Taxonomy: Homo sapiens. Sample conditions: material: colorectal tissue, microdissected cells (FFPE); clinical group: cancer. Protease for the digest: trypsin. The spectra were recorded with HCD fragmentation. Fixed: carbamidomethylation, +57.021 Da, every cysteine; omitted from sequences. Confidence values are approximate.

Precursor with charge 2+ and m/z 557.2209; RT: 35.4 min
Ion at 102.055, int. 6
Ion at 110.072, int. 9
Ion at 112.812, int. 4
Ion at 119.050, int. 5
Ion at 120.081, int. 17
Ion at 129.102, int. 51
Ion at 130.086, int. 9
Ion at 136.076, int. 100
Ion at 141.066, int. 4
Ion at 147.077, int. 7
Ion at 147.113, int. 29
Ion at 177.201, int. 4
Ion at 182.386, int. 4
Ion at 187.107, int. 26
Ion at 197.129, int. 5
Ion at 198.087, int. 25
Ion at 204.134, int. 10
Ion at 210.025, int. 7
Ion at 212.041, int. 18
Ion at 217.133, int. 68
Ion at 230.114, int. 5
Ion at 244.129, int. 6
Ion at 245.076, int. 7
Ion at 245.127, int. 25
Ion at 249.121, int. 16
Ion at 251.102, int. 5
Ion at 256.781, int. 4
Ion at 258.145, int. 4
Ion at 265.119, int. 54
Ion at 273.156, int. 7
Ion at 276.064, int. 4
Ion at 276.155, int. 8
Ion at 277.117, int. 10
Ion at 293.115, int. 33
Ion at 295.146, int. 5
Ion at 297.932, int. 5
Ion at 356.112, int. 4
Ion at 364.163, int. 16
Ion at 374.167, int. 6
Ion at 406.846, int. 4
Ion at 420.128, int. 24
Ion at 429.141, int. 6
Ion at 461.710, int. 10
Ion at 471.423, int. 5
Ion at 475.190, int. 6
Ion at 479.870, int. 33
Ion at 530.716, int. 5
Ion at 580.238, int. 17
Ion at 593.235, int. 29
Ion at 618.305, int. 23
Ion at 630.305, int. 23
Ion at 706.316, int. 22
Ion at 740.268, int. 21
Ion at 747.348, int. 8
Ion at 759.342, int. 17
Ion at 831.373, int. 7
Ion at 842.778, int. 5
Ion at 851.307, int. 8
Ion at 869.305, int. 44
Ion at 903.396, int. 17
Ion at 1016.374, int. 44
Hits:
1. PFECSECGK, probability 0.85
Chemical formula: C45H68N12O17S2
Intensity explained: 40%
Bond coverage: 7 of 8
Fragment annotation:
mz,ion
102.055,E immonium
120.081,F immonium
129.102,y1-H2O
130.086,y1-NH3
147.113,y1
187.107,y2-NH3
204.134,y2
217.133,a2
245.127,b2
364.163,y3
374.167,b3
475.190,y4-H2O
580.238,y5
740.268,y6
851.307,y7-H2O
869.305,y7
1016.374,y8